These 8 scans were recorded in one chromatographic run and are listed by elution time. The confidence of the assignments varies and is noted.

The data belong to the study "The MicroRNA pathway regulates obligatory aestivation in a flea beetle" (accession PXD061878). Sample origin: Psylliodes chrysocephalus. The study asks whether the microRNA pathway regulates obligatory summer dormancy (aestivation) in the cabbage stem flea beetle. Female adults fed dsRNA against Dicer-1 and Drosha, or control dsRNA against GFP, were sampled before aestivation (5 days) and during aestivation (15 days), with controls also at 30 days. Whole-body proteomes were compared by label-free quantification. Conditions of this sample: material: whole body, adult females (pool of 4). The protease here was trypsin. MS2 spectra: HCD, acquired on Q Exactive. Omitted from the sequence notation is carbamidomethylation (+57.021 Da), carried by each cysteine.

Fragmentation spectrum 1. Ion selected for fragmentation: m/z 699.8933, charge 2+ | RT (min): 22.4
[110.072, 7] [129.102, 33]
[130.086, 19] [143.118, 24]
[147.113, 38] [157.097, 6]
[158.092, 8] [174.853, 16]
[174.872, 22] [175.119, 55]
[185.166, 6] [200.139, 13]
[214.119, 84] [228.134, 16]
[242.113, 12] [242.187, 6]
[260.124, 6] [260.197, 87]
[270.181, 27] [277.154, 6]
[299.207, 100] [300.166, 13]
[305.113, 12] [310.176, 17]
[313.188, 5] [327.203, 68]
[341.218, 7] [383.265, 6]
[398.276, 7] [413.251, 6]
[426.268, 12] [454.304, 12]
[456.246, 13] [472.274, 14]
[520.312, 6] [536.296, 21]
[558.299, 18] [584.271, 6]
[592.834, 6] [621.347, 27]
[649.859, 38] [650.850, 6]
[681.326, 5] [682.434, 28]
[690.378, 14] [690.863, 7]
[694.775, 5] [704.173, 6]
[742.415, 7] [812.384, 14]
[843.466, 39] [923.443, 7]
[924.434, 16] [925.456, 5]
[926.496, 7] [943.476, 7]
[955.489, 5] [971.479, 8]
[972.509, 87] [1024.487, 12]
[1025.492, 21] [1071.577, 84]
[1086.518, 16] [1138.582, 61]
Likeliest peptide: VGGIVETNRPDLK with an M+1 precursor
Confidence: 99%
Lower-ranked matches: none in contention
Calculated mass: 1396.7674 Da
Ions assigned:
* 299.21 = a4
* 972.51 = y8
* 260.20 = y2
* 1071.58 = y9
* 214.12 = b3
* 327.20 = b4
* 1138.58 = b11
* 843.47 = y7
* 649.86 = y12^2
* 147.11 = y1
* 129.10 = a2
* 621.35 = y11^2
* 270.18 = GIV internal
* 536.30 = y9^2
* 130.09 = y1-NH3
* 228.13 = GGI internal
* 472.27 = y4
* 690.38 = precursor-H2O^2
* 426.27 = b5
* 742.42 = y6
* 926.50 = b9
* 398.28 = a5
* 157.10 = b2
* 592.83 = y10^2
* 242.19 = y2-H2O
* 955.49 = y8-NH3

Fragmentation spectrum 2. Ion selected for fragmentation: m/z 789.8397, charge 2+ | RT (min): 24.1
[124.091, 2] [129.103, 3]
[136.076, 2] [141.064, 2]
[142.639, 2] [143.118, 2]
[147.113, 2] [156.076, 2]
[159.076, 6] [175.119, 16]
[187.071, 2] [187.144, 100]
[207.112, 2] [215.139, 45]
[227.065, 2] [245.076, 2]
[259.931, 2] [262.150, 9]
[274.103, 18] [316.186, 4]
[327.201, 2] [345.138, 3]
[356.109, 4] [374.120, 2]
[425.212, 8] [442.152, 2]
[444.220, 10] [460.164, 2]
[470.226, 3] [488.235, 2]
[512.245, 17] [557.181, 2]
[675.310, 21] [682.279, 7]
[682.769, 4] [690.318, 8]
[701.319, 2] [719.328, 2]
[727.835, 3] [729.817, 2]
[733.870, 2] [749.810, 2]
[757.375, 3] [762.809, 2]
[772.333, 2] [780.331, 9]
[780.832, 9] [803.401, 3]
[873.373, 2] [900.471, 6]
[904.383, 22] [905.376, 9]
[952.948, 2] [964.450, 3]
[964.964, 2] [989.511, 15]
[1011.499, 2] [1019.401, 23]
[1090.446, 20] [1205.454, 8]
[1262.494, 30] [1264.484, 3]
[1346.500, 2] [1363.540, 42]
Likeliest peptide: TLTGDADNDYSYSR with an M+1 precursor
Confidence: 99%
Lower-ranked matches: none in contention
Calculated mass: 1576.6641 Da
Ions assigned:
* 187.14 = a2
* 215.14 = b2
* 1363.54 = y12
* 1262.49 = y11
* 1019.40 = y8
* 904.38 = y7
* 675.31 = y5
* 1090.45 = y9
* 274.10 = TGD internal
* 512.25 = y4
* 175.12 = y1
* 780.83 = precursor-NH3^2
* 262.15 = y2
* 780.33 = precursor-H2O^2
* 425.21 = y3
* 682.28 = y12^2
* 159.08 = TG internal
* 316.19 = b3
* 345.14 = TGDA internal
* 470.23 = b5-H2O
* 136.08 = Y immonium
* 187.07 = DA internal
* 488.24 = b5
* 1346.50 = y12-NH3
* 772.33 = y6-H2O
* 729.82 = y13-H2O^2
* 141.06 = TG-H2O internal

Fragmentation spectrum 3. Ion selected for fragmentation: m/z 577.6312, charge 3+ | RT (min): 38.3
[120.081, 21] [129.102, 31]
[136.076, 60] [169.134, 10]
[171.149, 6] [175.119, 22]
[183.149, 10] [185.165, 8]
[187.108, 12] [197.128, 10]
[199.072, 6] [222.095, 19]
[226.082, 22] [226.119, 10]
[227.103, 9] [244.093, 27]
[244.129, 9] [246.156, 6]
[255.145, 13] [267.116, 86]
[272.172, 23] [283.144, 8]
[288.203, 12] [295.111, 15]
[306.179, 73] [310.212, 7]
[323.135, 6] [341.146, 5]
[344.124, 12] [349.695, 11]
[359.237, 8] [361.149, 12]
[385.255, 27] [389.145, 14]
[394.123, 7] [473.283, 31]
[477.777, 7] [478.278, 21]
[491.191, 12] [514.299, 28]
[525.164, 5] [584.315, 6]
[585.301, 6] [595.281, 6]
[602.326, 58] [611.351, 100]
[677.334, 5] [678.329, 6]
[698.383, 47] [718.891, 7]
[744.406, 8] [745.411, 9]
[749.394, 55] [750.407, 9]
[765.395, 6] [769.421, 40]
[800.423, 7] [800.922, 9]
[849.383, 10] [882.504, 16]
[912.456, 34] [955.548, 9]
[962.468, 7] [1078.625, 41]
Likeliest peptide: MYDDKPVLASPEIPR
Confidence: 99%
Lower-ranked matches: none in contention
Calculated mass: 1729.8709 Da
Termini: one end was not made by the enzyme
Ions assigned:
* 611.35 = y5
* 267.12 = a2
* 306.18 = y5^2
* 136.08 = Y immonium
* 698.38 = y6
* 1078.63 = y10
* 769.42 = y7
* 514.30 = y4
* 385.26 = y3
* 272.17 = y2
* 175.12 = y1
* 882.50 = y8
* 295.11 = b2
* 255.15 = y2-NH3
* 349.70 = y6^2
* 197.13 = PV internal
* 169.13 = PV-CO internal
* 849.38 = b7
* 227.10 = PE internal
* 244.13 = DK internal
* 800.92 = y14^2 isotope
* 394.12 = YDD internal
* 718.89 = y13^2
* 800.42 = y14^2
* 310.21 = PVL internal
* 962.47 = b8
* 525.16 = b4

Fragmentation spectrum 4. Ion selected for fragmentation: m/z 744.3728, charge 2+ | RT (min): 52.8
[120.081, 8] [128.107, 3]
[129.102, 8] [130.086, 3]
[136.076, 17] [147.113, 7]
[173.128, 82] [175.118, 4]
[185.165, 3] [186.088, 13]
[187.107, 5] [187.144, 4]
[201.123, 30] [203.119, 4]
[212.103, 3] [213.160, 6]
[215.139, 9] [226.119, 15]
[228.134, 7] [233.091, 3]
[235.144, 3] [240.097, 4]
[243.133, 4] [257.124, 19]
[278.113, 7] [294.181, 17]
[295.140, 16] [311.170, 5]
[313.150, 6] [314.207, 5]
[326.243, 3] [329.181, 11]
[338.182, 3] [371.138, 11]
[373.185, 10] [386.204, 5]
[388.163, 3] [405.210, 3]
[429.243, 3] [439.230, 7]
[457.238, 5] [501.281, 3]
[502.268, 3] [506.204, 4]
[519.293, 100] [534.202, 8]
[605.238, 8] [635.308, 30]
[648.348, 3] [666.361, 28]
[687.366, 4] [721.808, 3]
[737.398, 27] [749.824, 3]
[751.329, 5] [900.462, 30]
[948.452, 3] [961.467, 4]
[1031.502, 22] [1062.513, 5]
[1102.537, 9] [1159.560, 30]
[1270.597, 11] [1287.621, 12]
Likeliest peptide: TVQGAMYAFPQFK
Confidence: 99%
Lower-ranked matches: none in contention
Calculated mass: 1486.7279 Da
Termini: one end was not made by the enzyme
Ions assigned:
* 519.29 = y4
* 173.13 = a2
* 1159.56 = y10
* 201.12 = b2
* 900.46 = y7
* 666.36 = y5
* 737.40 = y6
* 1031.50 = y8
* 257.12 = QGA internal
* 294.18 = y2
* 136.08 = Y immonium
* 226.12 = PQ internal
* 186.09 = QG internal
* 1287.62 = y11
* 1270.60 = y11-NH3
* 329.18 = b3
* 373.19 = FPQ internal
* 1102.54 = y9
* 129.10 = y1-H2O
* 120.08 = F immonium
* 228.13 = VQ internal
* 439.23 = b5-H2O
* 147.11 = y1
* 311.17 = b3-H2O
* 457.24 = b5
* 386.20 = b4
* 130.09 = y1-NH3
* 501.28 = y4-H2O
* 388.16 = QGAM internal
* 405.21 = y3-NH3
* 429.24 = a5
* 502.27 = y4-NH3

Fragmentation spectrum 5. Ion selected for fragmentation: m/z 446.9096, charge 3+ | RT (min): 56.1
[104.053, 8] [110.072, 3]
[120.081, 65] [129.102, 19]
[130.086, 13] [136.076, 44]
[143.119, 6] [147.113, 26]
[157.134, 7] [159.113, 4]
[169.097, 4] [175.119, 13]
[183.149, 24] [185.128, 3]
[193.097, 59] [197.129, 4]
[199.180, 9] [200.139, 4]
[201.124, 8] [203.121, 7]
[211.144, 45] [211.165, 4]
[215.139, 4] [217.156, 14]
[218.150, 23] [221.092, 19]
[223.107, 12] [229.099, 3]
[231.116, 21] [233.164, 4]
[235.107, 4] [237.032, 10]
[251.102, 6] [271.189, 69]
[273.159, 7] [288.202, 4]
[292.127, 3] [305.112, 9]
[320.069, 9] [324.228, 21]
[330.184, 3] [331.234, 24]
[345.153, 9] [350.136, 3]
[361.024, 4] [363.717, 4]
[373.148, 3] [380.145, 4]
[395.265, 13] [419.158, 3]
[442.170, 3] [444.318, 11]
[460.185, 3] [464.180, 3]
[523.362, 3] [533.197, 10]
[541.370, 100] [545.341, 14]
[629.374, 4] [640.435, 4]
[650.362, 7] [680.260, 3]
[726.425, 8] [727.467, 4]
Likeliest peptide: GYEGGFSVPLIAK with an M+1 precursor
Confidence: 99%
Lower-ranked matches: none in contention
Calculated mass: 1336.7027 Da
Ions assigned:
* 541.37 = y5
* 271.19 = y5^2
* 120.08 = F immonium
* 193.10 = a2
* 211.14 = PL internal
* 136.08 = Y immonium
* 147.11 = y1
* 183.15 = PL-CO internal
* 331.23 = y3
* 218.15 = y2
* 324.23 = PLI internal
* 221.09 = b2
* 129.10 = y1-H2O
* 130.09 = y1-NH3
* 395.27 = PLIA internal
* 444.32 = y4
* 201.12 = y2-NH3
* 157.13 = IA-CO internal
* 640.44 = y6
* 727.47 = y7
* 197.13 = VP internal
* 200.14 = y2-H2O
* 235.11 = FS internal
* 350.14 = b3
* 185.13 = IA internal
* 292.13 = GFS internal
* 680.26 = b7-H2O
* 464.18 = b5

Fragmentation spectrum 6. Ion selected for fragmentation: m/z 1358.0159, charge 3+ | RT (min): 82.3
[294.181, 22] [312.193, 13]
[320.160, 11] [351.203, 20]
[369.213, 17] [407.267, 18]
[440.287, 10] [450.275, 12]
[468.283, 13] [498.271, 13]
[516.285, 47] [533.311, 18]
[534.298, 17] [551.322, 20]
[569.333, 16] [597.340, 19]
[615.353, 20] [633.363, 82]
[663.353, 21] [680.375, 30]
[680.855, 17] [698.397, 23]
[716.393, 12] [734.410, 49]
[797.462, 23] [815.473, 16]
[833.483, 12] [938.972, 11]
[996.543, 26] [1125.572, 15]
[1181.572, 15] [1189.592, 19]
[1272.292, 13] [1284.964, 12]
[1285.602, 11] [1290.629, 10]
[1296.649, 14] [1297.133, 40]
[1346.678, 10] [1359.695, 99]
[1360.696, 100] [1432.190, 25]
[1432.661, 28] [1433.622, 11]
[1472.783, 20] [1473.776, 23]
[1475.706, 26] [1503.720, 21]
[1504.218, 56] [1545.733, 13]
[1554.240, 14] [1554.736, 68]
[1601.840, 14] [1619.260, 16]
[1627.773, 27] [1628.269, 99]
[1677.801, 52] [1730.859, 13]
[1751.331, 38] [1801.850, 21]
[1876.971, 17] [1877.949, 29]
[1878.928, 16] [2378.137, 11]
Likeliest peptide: SIGPLTFVFTGSGNVSQGSQEVFQ[+0.9840]ELPHEYVTPEFLK with an M+2 precursor
Confidence: 55%
Lower-ranked matches: SIGPLTFVFTGSGNVSQGSQ[+0.9840]EVFQELPHEYVTPEFLK with an M+2 precursor (prob. 30%)
Ions assigned, taking the likeliest candidate:
* 1360.70 = b14-H2O
* 1359.70 = y11
* 1628.27 = y29^2
* 633.36 = y5
* 1554.74 = y28^2
* 1504.22 = y27^2
* 1677.80 = y30^2
* 734.41 = y6
* 1297.13 = y22^2
* 1751.33 = y31^2
* 1877.95 = y15
* 1475.71 = y26^2
* 996.54 = y8
* 1432.19 = y25^2
* 797.46 = b8-H2O
* 1473.78 = y12 isotope
* 698.40 = b7-H2O
* 294.18 = PLT-H2O internal
* 1801.85 = y32^2
* 1472.78 = y12
* 615.35 = y5-H2O
* 551.32 = b6-H2O
* 1189.59 = y20^2
* 407.27 = y3
* 369.21 = GPLT internal
* 815.47 = b8
* 569.33 = b6
* 1619.26 = b30^2
* 1125.57 = y9
* 1601.84 = y13
* 1730.86 = y14
* 468.28 = b5
* 312.19 = PLT internal
* 1545.73 = y28-H2O^2
* 716.39 = b7
* 833.48 = y7
* 450.28 = b5-H2O
* 2378.14 = y20
* 1346.68 = y23^2
* 440.29 = a5
* 1290.63 = y35^3

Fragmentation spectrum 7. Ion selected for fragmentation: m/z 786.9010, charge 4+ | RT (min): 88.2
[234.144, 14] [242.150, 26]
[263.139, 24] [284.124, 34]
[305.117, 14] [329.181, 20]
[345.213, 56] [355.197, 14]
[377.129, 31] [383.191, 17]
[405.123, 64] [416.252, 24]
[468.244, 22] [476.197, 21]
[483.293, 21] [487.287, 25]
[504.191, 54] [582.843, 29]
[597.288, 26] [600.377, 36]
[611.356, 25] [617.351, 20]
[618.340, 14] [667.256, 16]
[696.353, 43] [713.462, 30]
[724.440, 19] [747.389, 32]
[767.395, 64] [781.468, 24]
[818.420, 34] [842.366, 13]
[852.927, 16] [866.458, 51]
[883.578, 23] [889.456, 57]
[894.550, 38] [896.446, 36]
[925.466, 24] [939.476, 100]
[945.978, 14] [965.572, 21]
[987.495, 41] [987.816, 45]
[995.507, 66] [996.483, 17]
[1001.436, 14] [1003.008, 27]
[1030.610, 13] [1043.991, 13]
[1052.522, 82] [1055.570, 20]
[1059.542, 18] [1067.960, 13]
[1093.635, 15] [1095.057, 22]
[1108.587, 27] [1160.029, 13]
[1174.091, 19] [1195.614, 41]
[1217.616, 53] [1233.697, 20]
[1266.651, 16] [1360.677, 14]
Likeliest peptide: AIGSPADVSSAAINVSYSDTGLFGILLAAPTK with a calcium ion in place of two protons (+37.947 Da) (unlocalised)
Confidence: 90%
Lower-ranked matches: none in contention
Ions assigned:
* 345.21 = y3
* 1217.62 = y24^2
* 600.38 = y6
* 896.45 = y17^2
* 284.12 = PAD internal
* 713.46 = y7
* 1003.01 = y19^2
* 242.15 = b3
* 487.29 = y5
* 416.25 = y4
* 883.58 = y9
* 1095.06 = y21^2
* 329.18 = b4
* 1174.09 = y23^2
* 1059.54 = y20^2
* 383.19 = PADV internal
* 852.93 = y16^2
* 355.20 = IGSP internal
* 945.98 = y18^2
* 1030.61 = y10

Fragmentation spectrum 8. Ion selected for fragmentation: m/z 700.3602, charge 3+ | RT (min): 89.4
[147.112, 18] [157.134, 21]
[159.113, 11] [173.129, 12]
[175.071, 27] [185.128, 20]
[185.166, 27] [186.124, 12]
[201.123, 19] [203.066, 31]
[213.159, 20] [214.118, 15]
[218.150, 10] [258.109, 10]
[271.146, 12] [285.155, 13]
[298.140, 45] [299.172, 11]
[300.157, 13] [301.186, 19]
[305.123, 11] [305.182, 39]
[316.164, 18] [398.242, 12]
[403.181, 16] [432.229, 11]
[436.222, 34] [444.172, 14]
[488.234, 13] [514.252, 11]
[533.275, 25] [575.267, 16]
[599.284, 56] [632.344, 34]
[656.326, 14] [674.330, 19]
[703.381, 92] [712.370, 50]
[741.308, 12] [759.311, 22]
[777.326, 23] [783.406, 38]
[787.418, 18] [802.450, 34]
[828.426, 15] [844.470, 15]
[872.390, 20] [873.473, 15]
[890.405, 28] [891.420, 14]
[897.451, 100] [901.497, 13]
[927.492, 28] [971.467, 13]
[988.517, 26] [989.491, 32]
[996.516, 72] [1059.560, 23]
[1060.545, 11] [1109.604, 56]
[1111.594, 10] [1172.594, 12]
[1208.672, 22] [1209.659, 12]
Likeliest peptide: DSLSSDTALVLVNALYMSAK with an M+1 precursor
Confidence: 99%
Lower-ranked matches: none in contention
Calculated mass: 2097.0664 Da
Ions assigned:
* 897.45 = y8
* 996.52 = y9
* 599.28 = y5
* 1109.60 = y10
* 712.37 = y6
* 298.14 = b3-H2O
* 305.18 = y3
* 783.41 = y7
* 436.22 = y4
* 203.07 = b2
* 890.41 = b9
* 175.07 = a2
* 185.17 = LV-CO internal
* 777.33 = b8
* 1208.67 = y11
* 759.31 = b8-H2O
* 157.13 = AL-CO internal
* 872.39 = b9-H2O
* 213.16 = LV internal
* 185.13 = AL internal
* 201.12 = y2-NH3
* 147.11 = y1
* 403.18 = b4
* 214.12 = VN internal
* 285.16 = VNA internal
* 971.47 = b10-H2O
* 186.12 = VN-CO internal
* 398.24 = LVNA internal
* 299.17 = NAL internal
* 218.15 = y2